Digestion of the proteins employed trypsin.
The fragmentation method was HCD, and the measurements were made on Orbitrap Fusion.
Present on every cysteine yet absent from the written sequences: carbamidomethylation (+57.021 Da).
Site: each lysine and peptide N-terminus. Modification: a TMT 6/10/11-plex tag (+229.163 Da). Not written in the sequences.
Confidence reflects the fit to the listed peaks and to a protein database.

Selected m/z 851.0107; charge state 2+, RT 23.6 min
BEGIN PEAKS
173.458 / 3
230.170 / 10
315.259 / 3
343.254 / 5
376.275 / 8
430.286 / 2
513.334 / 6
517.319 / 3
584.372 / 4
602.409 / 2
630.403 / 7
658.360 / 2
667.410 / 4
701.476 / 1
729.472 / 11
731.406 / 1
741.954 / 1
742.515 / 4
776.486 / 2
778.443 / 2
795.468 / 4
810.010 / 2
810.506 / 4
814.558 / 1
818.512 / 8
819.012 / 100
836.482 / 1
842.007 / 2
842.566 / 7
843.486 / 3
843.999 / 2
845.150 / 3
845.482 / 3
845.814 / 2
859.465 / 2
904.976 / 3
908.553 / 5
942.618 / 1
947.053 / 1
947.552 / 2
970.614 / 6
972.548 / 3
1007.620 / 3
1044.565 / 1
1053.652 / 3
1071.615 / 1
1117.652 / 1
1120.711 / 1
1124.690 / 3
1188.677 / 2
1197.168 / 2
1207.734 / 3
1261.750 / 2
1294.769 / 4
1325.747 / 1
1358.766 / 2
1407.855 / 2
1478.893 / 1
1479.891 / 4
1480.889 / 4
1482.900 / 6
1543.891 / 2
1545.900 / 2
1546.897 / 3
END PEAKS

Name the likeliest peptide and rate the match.
* LSSLVIQM[Oxidation]AHK - 0.99

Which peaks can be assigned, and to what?
intact tag	230.170
a1+	315.259
b1+	343.254
y1+	376.275
b2+	430.286
y2+	513.334
b3+	517.319
y3+	584.372
a4+	602.409
b4+	630.403
y4-CH4SO+	667.410
a5+	701.476
b5+	729.472
y4+	731.406
y5-CH4SO+	795.468
precursor-CH4SO++	819.012
precursor-H2O++	842.007
y5+	859.465
y6-CH4SO+	908.553
a7+	942.618
b7+	970.614
y6+	972.548
y7-CH4SO+	1007.620
b8-CH4SO+	1053.652
y7+	1071.615
b8+	1117.652
y8-CH4SO+	1120.711
b9-CH4SO+	1124.690
b9+	1188.677
y9-CH4SO+	1207.734
b10-CH4SO+	1261.750
y10-CH4SO+	1294.769
b10+	1325.747
y10+	1358.766

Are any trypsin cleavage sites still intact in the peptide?
No, none.